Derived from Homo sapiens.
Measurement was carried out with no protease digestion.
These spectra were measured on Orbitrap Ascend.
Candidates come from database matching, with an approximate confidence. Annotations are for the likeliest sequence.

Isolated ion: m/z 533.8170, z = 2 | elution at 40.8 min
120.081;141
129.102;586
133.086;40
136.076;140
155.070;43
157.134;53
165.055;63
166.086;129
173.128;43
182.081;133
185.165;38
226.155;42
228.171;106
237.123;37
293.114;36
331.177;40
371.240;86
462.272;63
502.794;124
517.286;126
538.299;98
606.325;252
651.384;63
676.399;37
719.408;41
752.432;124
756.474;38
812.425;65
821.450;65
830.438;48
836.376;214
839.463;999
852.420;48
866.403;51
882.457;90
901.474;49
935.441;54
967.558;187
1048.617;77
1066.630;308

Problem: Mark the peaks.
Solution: 839.463 y7+; 1066.630 precursor+; 967.558 y8+; 136.076 immonium Y; 182.081 y1+; 752.432 y6+; 228.171 b2+; 538.299 y4+; 821.450 y7-H2O+; 651.384 y5+

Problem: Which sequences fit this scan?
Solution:
#1 VKSTIISRY (prob. 99%)

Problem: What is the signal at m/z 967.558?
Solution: m/z 967.558: y8+, the last 8 residues (KSTIISRY), charge 1+.